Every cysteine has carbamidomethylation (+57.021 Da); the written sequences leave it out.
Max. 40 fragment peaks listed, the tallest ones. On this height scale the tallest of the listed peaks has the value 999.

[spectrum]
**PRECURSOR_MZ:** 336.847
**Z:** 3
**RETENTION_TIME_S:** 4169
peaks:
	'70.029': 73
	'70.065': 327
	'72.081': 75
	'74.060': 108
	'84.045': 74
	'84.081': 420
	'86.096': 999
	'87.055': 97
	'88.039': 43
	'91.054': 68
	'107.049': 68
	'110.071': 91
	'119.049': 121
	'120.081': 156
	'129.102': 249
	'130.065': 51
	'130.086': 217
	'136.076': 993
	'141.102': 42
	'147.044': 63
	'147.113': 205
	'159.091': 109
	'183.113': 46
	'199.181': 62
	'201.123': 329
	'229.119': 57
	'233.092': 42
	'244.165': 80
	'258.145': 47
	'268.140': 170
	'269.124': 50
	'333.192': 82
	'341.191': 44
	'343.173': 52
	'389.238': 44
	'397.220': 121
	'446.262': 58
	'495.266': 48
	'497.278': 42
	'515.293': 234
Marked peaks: 147.11 is y1 +K | 74.06 is y1++ | 333.19 is y2 +W | 129.10 is y1-H2O | 130.09 is y1-NH3 | 268.14 is b2-H2O | 269.12 is b2-NH3 | 495.27 is b4-H2O | 84.05 is imm(E-H2O) | 84.08 is imm(K-NH3) | 86.10 is imm(L/I) | 87.06 is imm(N) | 136.08 is imm(Y) | 159.09 is imm(W)
Proposed peptide: ERLNYWK (low, 55%)
Measured neutral mass: 1007.519 Da

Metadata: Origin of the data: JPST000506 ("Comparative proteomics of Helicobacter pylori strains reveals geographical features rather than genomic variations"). Conditions of this sample: organism: Helicobacter pylori. The peptides come from proteins digested with trypsin.